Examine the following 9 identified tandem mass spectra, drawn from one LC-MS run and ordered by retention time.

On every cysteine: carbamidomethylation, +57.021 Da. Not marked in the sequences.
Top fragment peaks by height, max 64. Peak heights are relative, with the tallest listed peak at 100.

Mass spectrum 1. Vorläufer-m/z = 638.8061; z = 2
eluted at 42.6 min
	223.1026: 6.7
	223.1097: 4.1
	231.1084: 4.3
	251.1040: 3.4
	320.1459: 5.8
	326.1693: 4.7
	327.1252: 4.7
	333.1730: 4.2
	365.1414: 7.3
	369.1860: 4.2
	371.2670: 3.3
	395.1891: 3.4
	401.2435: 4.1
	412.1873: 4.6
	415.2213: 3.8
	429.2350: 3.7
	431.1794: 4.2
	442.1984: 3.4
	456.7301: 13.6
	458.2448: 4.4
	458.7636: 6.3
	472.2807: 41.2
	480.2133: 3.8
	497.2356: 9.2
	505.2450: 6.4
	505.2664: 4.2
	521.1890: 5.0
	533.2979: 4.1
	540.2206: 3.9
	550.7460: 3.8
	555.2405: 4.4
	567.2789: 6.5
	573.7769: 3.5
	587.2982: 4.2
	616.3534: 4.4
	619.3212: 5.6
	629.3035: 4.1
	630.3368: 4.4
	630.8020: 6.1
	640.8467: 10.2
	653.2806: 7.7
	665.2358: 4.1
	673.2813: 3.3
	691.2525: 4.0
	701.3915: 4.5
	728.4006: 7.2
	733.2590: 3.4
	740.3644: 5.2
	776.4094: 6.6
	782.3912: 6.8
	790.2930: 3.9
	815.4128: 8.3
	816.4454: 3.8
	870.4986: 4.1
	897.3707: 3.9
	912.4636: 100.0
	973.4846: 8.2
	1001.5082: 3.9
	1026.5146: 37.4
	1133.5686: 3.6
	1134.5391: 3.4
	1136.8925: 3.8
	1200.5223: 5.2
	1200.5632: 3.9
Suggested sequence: SYNPDLDPDIK
Conf.: near certain
Lower-ranked matches: nothing close
PTMs: none; Theoretical neutral mass: 1275.5983 Da; Backbone bonds with an ion: 5 of 10; Neutral mass: 1275.598 Da; Stretches of unproven order: S1-Y2, D5-L6, P8-K11
Assignments: {"223.1097": "a2", "251.1040": "b2", "326.1693": "PDL internal", "365.1414": "b3", "456.7301": "y8 2+", "472.2807": "y4", "505.2450": "y9-NH3 2+", "587.2982": "y5", "653.2806": "PDLDPD internal", "673.2813": "b6-NH3", "815.4128": "y7", "912.4636": "y8", "1026.5146": "y9"}

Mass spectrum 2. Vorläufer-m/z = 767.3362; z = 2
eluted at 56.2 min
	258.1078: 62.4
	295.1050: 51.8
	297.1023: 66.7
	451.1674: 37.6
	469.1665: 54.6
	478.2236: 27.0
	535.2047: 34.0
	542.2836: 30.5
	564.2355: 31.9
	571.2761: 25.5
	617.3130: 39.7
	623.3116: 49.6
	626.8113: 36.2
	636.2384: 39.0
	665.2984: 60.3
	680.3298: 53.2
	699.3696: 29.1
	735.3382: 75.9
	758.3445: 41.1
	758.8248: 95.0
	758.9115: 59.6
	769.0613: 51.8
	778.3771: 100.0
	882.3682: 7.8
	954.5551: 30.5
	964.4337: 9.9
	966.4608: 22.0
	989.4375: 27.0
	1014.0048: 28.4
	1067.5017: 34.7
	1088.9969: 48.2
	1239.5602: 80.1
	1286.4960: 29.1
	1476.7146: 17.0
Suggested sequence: M[Oxidation]FSSTGELFGNGDR
Conf.: very likely
Lower-ranked matches: nothing close
PTMs: oxidation on M1; Theoretical neutral mass: 1532.6566 Da; Backbone bonds with an ion: 5 of 13; Neutral mass: 1532.658 Da; Stretches of unproven order: M1-F2, G6-E7, F9-R14
Assignments: {"295.1050": "b2", "451.1674": "b4-H2O", "469.1665": "b4", "665.2984": "y6", "758.3445": "precursor-H2O 2+", "758.8248": "precursor-NH3 2+", "778.3771": "y7", "964.4337": "y9", "1239.5602": "y12"}

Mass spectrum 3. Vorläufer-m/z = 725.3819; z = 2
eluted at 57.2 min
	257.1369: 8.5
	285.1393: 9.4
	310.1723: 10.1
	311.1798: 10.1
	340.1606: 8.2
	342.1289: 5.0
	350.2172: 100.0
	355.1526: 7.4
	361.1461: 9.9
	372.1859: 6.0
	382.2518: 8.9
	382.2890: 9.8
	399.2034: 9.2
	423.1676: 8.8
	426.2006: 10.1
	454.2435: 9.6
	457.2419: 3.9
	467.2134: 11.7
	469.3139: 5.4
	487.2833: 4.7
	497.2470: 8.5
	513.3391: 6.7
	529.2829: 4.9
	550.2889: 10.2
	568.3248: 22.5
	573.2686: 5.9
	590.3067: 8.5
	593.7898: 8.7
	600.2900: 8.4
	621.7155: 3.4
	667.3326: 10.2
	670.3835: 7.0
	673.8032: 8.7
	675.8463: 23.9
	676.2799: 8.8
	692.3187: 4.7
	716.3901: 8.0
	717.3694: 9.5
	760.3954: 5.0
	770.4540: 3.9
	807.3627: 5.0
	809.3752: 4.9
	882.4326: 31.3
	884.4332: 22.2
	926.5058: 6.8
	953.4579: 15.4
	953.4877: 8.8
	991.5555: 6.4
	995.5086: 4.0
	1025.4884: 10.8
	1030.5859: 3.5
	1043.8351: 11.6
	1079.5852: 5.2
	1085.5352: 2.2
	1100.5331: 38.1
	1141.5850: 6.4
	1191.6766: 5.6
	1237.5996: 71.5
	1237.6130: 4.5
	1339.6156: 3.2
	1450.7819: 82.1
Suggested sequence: VLHFAPEQAFYK
Conf.: near certain
Lower-ranked matches: nothing close
PTMs: none; Theoretical neutral mass: 1448.7452 Da; Backbone bonds with an ion: 7 of 11; Neutral mass: 1448.749 Da; Stretches of unproven order: P6-A9, Y11-K12
Assignments: {"310.1723": "y2", "350.2172": "b3", "457.2419": "y3", "568.3248": "b5", "573.2686": "PEQAF internal", "667.3326": "y11-NH3 2+", "675.8463": "y11 2+", "882.4326": "y7", "953.4579": "y8", "1100.5331": "y9", "1237.5996": "y10"}

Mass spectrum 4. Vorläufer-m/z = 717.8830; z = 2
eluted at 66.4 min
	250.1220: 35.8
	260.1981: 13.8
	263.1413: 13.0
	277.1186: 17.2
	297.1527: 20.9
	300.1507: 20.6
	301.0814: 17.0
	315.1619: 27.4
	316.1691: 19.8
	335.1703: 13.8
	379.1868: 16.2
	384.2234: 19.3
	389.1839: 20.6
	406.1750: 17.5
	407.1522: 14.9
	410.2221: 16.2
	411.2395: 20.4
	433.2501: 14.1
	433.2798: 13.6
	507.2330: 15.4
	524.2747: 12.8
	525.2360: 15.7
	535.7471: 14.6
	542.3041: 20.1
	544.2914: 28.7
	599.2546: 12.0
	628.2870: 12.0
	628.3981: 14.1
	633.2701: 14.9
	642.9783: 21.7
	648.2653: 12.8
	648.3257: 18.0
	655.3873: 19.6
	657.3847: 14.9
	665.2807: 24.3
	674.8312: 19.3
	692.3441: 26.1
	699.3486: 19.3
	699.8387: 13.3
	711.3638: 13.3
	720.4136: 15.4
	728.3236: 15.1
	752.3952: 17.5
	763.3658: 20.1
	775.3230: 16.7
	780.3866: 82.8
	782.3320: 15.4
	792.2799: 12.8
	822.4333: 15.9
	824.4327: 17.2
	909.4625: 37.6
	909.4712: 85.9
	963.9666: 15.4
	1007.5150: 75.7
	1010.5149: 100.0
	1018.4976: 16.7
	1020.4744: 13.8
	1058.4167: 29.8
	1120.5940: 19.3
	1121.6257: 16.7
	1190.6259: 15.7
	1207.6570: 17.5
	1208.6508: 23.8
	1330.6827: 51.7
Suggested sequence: NLSLNINQDYLK
Conf.: very likely
Lower-ranked matches: nothing close
PTMs: none; Theoretical neutral mass: 1433.7514 Da; Backbone bonds with an ion: 4 of 11; Neutral mass: 1433.751 Da; Stretches of unproven order: N1-S3, N5-I6, N7-Y10, L11-K12
Assignments: {"260.1981": "y2", "297.1527": "b3-H2O", "315.1619": "b3", "407.1522": "QDY internal", "524.2747": "b5-H2O", "648.3257": "y5-H2O", "655.3873": "b6", "752.3952": "b7-NH3", "763.3658": "y6-NH3", "780.3866": "y6", "1007.5150": "y8", "1120.5940": "y9", "1190.6259": "y10-NH3"}
Probable co-eluting peptide: EFFTSADNYVLK [z=2] - b2 277.1186, b4 525.2360, y7 822.4333, y8 909.4625, y9 1010.5149

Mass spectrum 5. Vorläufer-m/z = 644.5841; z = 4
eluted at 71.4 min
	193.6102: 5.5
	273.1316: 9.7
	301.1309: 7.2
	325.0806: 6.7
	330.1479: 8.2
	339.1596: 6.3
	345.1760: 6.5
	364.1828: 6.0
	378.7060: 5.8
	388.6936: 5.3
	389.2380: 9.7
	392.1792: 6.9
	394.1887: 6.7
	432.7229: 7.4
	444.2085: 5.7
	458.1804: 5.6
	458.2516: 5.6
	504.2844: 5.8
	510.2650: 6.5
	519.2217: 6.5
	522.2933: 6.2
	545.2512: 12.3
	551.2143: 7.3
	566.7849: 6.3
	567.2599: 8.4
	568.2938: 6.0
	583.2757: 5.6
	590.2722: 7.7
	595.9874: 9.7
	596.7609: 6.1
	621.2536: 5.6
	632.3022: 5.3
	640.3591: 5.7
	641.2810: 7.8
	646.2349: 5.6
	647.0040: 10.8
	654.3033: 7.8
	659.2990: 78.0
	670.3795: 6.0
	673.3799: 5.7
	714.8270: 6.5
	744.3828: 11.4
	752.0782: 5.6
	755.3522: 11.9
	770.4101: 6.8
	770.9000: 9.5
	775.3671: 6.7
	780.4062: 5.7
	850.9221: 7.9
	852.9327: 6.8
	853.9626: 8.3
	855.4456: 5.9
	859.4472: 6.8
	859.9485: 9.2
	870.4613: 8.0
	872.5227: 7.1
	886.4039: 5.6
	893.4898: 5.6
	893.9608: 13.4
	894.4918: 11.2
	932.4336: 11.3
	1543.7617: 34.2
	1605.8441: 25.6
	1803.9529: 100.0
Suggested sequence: HYLMNIPTNDIDLYKAQGVELK
Conf.: very likely
Lower-ranked matches: nothing close
PTMs: none; Theoretical neutral mass: 2574.3152 Da; Backbone bonds with an ion: 9 of 21; Neutral mass: 2574.307 Da; Stretches of unproven order: H1-Y2, L3-M4, N9-Y14, K15-A16, Q17-V19, E20-K22
Assignments: {"273.1316": "b4 2+", "301.1309": "b2", "330.1479": "b5 2+", "389.2380": "y3", "392.1792": "DLY internal", "444.2085": "TNDI internal", "545.2512": "b4", "641.2810": "b5-H2O", "659.2990": "b5", "673.3799": "y6", "755.3522": "b6-NH3", "853.9626": "y15 2+", "872.5227": "y8", "893.4898": "y16-H2O 2+", "893.9608": "y16-NH3 2+", "1605.8441": "y14", "1803.9529": "y16"}

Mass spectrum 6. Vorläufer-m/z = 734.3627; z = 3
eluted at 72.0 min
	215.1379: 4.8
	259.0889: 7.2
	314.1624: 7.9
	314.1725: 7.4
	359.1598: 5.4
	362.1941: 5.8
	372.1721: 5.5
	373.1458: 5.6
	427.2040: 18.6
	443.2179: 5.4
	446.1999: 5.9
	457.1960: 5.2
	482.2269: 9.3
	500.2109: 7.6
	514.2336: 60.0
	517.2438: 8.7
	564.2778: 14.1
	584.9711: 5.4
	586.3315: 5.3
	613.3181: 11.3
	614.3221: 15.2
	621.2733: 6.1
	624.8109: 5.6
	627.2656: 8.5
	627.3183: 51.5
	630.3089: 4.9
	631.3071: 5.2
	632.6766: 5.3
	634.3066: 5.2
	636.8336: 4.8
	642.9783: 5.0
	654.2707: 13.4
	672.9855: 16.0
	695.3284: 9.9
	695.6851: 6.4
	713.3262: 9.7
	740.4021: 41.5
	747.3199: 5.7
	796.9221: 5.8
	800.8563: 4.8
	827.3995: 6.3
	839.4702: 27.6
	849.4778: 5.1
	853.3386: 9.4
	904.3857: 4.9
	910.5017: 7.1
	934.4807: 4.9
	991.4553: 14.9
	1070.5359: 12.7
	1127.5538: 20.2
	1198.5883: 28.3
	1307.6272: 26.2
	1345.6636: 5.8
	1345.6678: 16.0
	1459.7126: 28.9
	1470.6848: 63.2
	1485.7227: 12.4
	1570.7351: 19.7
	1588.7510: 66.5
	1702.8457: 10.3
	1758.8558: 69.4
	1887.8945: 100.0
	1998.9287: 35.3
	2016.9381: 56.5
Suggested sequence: ALEEGLENFAGCAVIISHDR
Conf.: near certain
Lower-ranked matches: nothing close
PTMs: only the fixed ones; Theoretical neutral mass: 2200.0583 Da; Backbone bonds with an ion: 15 of 19; Neutral mass: 2200.066 Da; Stretches of unproven order: A1-L2, G5-L6, H18-R20
Assignments: {"314.1624": "y5 2+", "314.1725": "b3", "362.1941": "y6-NH3 2+", "372.1721": "LEE internal", "427.2040": "y3", "443.2179": "b4", "482.2269": "b5-H2O", "514.2336": "y4", "564.2778": "y10 2+", "613.3181": "b6", "627.3183": "y5", "672.9855": "y18 3+", "740.4021": "y6", "839.4702": "y7", "910.5017": "y8", "1070.5359": "y9", "1127.5538": "y10", "1198.5883": "y11", "1345.6678": "y12", "1459.7126": "y13", "1570.7351": "y14-H2O", "1588.7510": "y14", "1758.8558": "y16", "1887.8945": "y17", "1998.9287": "y18-H2O", "2016.9381": "y18"}

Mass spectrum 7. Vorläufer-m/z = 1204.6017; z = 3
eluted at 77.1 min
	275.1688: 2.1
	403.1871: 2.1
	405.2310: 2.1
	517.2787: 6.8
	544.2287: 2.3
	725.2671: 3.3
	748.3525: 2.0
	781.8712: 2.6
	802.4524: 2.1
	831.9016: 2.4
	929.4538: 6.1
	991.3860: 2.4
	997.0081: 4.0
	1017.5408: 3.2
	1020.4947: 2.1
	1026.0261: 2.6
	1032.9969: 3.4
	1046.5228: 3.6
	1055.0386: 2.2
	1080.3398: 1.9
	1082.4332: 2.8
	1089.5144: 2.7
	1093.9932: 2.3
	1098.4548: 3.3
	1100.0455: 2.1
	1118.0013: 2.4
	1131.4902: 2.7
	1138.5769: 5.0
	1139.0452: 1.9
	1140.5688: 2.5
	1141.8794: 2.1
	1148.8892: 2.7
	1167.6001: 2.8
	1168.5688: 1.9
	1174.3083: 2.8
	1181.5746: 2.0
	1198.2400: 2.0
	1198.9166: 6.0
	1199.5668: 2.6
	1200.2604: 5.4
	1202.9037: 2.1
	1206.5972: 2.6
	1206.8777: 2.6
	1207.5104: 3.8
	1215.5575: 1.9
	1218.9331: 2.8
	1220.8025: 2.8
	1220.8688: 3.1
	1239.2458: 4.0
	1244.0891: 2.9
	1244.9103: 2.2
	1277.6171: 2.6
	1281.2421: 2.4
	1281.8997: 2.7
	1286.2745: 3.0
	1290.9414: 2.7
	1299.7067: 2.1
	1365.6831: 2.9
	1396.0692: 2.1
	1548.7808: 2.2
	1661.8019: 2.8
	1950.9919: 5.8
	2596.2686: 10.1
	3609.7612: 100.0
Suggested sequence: KNVEANSNYWALDGVPYAANVVGYTDVALNQQK
Conf.: very likely
Lower-ranked matches: nothing close
PTMs: none; Theoretical neutral mass: 3610.7692 Da; Backbone bonds with an ion: 9 of 32; Neutral mass: 3610.783 Da; Stretches of unproven order: K1-Y9, W10-G14, P16-A19, V22-Y24, T25-L29, N30-Q31, Q32-K33
Assignments: {"275.1688": "y2", "517.2787": "y4", "781.8712": "b14 2+", "1020.4947": "b9", "1089.5144": "b20 2+", "1139.0452": "b21 2+", "1198.9166": "precursor-NH3 3+", "1548.7808": "y14", "1661.8019": "b15", "1950.9919": "y18", "2596.2686": "b24"}

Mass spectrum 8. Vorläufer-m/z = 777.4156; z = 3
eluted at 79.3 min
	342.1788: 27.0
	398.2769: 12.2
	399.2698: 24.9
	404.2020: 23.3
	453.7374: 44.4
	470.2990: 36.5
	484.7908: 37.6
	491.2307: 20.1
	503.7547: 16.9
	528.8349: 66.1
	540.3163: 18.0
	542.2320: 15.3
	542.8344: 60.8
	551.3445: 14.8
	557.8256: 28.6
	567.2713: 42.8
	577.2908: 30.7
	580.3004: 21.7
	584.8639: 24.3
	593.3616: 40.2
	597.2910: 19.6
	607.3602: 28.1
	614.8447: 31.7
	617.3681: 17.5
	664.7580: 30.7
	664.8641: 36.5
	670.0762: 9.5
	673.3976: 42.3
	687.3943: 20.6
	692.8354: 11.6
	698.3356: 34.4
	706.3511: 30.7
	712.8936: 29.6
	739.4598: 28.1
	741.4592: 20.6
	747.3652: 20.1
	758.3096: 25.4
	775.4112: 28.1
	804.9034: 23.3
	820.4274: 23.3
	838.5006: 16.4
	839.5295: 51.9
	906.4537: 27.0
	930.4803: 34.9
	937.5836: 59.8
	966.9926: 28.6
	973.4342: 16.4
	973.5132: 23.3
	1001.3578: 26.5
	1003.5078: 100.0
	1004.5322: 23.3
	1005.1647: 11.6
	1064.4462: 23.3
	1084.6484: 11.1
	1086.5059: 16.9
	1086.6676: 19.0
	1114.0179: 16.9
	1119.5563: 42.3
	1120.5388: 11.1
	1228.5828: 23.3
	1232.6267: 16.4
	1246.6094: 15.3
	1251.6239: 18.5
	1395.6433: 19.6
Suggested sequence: KLGVPPFVVFQDPSLEDMALK
Conf.: very likely
Lower-ranked matches: nothing close
PTMs: none; Theoretical neutral mass: 2329.2392 Da; Backbone bonds with an ion: 8 of 20; Neutral mass: 2329.225 Da; Stretches of unproven order: K1-V4, P5-F7, Q11-D12, S14-L15, D17-K21
Assignments: {"342.1788": "PPF internal", "398.2769": "b4", "453.7374": "y8 2+", "540.3163": "PPFVV internal", "542.8344": "b10 2+", "577.2908": "y5", "706.3511": "y6", "712.8936": "b13 2+", "739.4598": "b7", "906.4537": "y8", "937.5836": "b9", "966.9926": "y17 2+", "1003.5078": "y9", "1084.6484": "b10", "1228.5828": "y11-H2O", "1246.6094": "y11"}

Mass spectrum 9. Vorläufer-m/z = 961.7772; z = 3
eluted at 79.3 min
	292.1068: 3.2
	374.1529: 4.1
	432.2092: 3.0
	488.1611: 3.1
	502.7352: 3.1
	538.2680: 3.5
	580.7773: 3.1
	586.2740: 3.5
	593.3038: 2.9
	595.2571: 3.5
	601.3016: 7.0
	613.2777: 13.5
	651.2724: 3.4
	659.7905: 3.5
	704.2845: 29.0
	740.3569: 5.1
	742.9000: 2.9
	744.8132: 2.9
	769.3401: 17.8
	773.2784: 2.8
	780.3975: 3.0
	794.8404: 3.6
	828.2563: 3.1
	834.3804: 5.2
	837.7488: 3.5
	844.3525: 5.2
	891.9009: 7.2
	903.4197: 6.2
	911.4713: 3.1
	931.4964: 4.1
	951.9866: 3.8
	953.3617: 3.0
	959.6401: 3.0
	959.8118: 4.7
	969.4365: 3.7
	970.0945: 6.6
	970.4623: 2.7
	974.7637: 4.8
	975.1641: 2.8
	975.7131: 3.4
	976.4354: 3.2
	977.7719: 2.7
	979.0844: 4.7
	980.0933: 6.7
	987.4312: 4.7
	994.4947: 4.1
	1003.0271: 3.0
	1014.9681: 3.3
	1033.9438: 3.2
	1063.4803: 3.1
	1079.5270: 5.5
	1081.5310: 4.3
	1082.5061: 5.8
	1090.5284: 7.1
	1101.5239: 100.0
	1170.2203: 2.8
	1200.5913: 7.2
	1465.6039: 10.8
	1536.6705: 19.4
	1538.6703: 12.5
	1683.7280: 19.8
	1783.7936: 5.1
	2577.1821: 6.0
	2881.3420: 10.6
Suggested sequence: AQMNCVPGMVTEFAFVPTYTTAEYR
Conf.: very likely
Lower-ranked matches: nothing close
PTMs: only the fixed ones; Theoretical neutral mass: 2882.3078 Da; Backbone bonds with an ion: 9 of 24; Neutral mass: 2882.310 Da; Stretches of unproven order: A1-V6, P7-F13, A22-R25
Assignments: {"502.7352": "y8 2+", "538.2680": "y4", "704.2845": "b6", "740.3569": "y6", "903.4197": "y7", "987.4312": "y8-NH3", "1081.5310": "y19-H2O 2+", "1090.5284": "y19 2+", "1101.5239": "y9", "1200.5913": "y10", "1465.6039": "b13", "1536.6705": "b14", "1683.7280": "b15"}

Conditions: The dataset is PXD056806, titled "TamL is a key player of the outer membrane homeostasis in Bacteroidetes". This sample is of Flavobacterium johnsoniae origin. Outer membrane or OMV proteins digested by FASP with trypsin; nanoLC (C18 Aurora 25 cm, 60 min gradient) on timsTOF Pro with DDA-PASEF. Experimental condition: medium: CYE medium. The protease here was trypsin. MS instrument: timsTOF Pro.